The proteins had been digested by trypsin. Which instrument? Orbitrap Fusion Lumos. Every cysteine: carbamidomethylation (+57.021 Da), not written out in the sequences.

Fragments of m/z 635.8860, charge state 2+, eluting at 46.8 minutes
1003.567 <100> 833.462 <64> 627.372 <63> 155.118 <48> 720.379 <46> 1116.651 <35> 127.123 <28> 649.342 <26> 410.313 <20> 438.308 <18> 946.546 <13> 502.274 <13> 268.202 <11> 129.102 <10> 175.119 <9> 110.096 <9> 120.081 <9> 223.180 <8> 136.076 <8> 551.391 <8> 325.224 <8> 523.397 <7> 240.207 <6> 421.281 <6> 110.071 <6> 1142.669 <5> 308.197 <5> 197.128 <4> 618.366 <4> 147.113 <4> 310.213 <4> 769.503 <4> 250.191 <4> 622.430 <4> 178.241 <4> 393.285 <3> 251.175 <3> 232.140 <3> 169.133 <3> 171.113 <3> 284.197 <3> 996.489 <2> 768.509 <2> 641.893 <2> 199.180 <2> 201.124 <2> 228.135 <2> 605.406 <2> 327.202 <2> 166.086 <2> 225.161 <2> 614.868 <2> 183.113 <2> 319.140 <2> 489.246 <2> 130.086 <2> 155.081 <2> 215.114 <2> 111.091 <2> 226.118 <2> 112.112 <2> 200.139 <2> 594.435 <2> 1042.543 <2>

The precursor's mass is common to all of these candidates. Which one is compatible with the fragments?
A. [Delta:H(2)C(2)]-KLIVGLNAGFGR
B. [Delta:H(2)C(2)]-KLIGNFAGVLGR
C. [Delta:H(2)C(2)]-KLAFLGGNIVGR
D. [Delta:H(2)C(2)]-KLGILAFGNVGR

D
b and y ions matched to peaks: 6 for A, 8 for B, 6 for C and 16 for D.

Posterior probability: 90%
Annotation: 175.12 = y1 +R, 232.14 = y2 +G, 502.27 = y5 +GNV, 649.34 = y6 +F, 720.38 = y7 +A, 833.46 = y8 +L, 946.55 = y9 +I, 1003.57 = y10 +G, 1116.65 = y11 +L, 155.12 = b1 +[Delta:H(2)C(2)]-K, 268.20 = b2 +L, 325.22 = b3 +G, 438.31 = b4 +I, 551.39 = b5 +L, 622.43 = b6 +A, 769.50 = b7 +F, 215.11 = y2-NH3, 250.19 = b2-H2O, 251.18 = b2-NH3, 308.20 = b3-NH3, 421.28 = b4-NH3, 605.41 = b6-NH3, 127.12 = a1, 240.21 = a2, 410.31 = a4, 523.40 = a5, 594.44 = a6, 627.37 = prec-NH3++, 171.11 = int. LG, 284.20 = int. LGI, 319.14 = int. FGN, 120.08 = immonium F